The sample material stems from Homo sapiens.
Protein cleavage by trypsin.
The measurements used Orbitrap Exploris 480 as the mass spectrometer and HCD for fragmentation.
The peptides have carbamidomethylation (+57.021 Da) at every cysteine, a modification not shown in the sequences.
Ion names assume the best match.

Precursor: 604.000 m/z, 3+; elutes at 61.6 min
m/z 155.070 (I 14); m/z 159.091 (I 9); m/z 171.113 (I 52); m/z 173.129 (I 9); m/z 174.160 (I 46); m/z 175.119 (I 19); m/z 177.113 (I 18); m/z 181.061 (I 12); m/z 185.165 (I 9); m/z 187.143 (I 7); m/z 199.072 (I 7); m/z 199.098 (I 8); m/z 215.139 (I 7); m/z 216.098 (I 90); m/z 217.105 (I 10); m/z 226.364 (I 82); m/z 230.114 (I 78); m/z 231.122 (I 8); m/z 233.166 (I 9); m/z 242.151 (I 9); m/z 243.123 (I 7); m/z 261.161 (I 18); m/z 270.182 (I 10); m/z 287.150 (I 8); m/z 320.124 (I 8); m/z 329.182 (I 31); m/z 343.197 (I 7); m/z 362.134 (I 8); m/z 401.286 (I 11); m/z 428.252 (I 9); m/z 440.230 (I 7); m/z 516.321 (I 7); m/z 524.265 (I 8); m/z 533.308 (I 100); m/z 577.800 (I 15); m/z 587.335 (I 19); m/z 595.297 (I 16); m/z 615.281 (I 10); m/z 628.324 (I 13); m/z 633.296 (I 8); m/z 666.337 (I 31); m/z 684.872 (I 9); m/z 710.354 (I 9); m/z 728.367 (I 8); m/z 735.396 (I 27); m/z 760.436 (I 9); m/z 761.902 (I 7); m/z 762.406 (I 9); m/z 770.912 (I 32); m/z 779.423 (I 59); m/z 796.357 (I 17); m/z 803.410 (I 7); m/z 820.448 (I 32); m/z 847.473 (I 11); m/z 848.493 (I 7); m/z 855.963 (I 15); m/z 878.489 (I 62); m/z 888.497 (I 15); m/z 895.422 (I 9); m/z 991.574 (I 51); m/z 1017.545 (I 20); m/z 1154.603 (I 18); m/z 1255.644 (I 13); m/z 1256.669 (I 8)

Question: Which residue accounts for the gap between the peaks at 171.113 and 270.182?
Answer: Measured gap 99.069 versus residue mass 99.068: a match to valine (V).

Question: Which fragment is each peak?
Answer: 175.119 y1; 401.286 y3; 516.321 y4; 760.436 y6; 888.497 y7; 1017.545 y8; 1154.603 y9; 577.800 y9^2; 1255.644 y10; 628.324 y10^2; 684.872 y11^2; 735.396 y12^2; 770.912 y13^2; 820.448 y14^2; 855.963 y15^2; 171.113 b2; 270.182 b3; 761.902 b14^2; 762.406 y13-17^2; 242.151 internal AVA; 343.197 internal AVAT

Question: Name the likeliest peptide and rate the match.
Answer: VAVATLTHEQMIDLLR
Probability: 99%
Likely interfering peptide: SQIVIAAWYR (2+), giving 216.098 b2; 329.182 b3; 428.252 b4; 524.265 y3; 595.297 y4; 666.337 y5; 779.423 y6; 878.489 y7; 991.574 y8